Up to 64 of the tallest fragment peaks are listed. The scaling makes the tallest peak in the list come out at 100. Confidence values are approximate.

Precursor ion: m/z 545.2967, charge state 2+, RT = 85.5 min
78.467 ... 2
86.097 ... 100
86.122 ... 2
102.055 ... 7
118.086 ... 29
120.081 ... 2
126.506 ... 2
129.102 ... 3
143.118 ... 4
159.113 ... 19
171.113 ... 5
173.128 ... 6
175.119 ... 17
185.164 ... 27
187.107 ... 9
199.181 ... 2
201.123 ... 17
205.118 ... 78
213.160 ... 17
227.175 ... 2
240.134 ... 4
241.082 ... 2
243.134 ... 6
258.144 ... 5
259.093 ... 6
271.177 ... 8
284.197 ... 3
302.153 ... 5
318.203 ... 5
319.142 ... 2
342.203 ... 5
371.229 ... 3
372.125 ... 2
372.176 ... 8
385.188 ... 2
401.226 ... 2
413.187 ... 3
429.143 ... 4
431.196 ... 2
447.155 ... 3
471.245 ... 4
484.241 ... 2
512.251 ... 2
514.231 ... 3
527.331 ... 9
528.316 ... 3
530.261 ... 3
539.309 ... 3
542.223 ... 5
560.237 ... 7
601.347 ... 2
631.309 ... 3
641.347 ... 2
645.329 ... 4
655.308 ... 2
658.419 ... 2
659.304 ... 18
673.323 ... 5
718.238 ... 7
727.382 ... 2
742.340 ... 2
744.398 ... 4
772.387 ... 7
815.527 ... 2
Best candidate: VLEEMGILSV [99%]
Modified residues: none
Molecular formula: C48H84N10O16S
Monoisotopic mass: 1088.5787 Da
Explained intensity: 73%
Backbone bonds with an ion: 7 of 9
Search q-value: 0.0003
Protein: Bis(5'-adenosyl)-triphosphatase (SMACR_00924, A0A8S8ZTG0)
Location: 290-299
Observed mass: 1088.579 Da
Residues the ladder does not order: V1-L2, M5-G6
Peak annotations:
- 86.097: immonium L/I
- 205.118: y2+
- 118.086: y1+
- 185.164: a2+
- 659.304: b6+
- 201.123: LS internal
- 213.160: b2+
- 187.107: y2-H2O+
- 372.176: LEE internal
- 102.055: immonium E
- 772.387: b7+
- 243.134: LE internal
- 259.093: EE internal
- 173.128: LS-CO internal
- 342.203: b3+
- 302.153: MGI internal
- 318.203: y3+
- 171.113: GI internal
- 143.118: GI-CO internal
- 744.398: a7+
- 471.245: b4+
- 631.309: a6+
- 447.155: EEMG internal
- 284.197: GIL internal
- 371.229: GILS internal
- 199.181: IL-CO internal
- 241.082: EE-H2O internal
- 431.196: EMGI internal
- 227.175: IL internal

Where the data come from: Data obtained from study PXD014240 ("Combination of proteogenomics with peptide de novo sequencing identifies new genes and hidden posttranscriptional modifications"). Organism: Sordaria macrospora. Experimental condition: strain: R19027 (wild type); genotype: wild type; genome: PRJNA391581; material: mycelium; time: 7 days; medium: BMM liquid medium; method: trypsin digestion, pH 8. Digestion: trypsin.